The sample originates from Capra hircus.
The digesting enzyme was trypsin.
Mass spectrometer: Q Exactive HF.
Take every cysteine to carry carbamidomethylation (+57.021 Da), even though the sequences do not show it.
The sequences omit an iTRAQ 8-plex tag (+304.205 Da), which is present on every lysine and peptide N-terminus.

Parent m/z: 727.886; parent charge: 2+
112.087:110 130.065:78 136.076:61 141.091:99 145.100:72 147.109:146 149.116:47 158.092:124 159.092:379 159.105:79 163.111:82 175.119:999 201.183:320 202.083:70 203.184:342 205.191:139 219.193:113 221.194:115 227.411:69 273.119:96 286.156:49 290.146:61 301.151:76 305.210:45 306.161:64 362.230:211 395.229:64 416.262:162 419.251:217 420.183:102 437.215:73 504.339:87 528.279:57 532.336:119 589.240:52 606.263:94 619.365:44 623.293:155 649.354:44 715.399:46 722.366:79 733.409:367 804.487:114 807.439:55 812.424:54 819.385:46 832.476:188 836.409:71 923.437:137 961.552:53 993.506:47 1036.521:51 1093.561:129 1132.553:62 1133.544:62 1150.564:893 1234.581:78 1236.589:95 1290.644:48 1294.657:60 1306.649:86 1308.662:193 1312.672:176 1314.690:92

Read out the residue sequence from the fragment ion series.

A neutral mass of 1453.757 Da follows from the precursor at m/z 727.886 with charge 2+.

y ladder as read from the C-terminus, with water plus a proton (19.018) as the base:
y1 175.119: +156.101 = R
y2 290.146: +115.027 = D
y3 437.215: +147.069 = F
y4 623.293: +186.078 = W
y5 722.366: +99.073 = V
y6 836.409: +114.043 = N
y7 923.437: +87.028 = S
y8 1036.521: +113.084 = L/I
y9 1093.561: +57.040 = G
Remainder from the last y ion to MH+: 361.20 = G with the terminal +304.21

Beginning at a proton (1.007), read the b ions from the N-terminus:
b1 362.230: +361.223 = G with the terminal +304.21
b2 419.251: +57.021 = G
b3 532.336: +113.085 = L/I
b4 619.365: +87.029 = S
b5 733.409: +114.044 = N
b6 832.476: +99.067 = V

Matched to GGISNVWFDR, 1453.762 Da calc. The mass differences alone cannot distinguish L from I.

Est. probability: 0.99
Marked peaks: y1 = 175.12; y2 = 290.15; y3 = 437.22; y4 = 623.29; y5 = 722.37; y6 = 836.41; y7 = 923.44; y8 = 1036.52; y9 = 1093.56; b1 = 362.23; b2 = 419.25; b3 = 532.34; b4 = 619.37; b5 = 733.41; b6 = 832.48; y1-17 = 158.09; y2-17 = 273.12; y3-17 = 420.18; y4-17 = 606.26; y6-17 = 819.39; b5-18 = 715.40; a3 = 504.34; a6 = 804.49; int SN = 202.08; int VW = 286.16; int SNV = 301.15; imm. R-17 = 112.09; imm. W = 159.09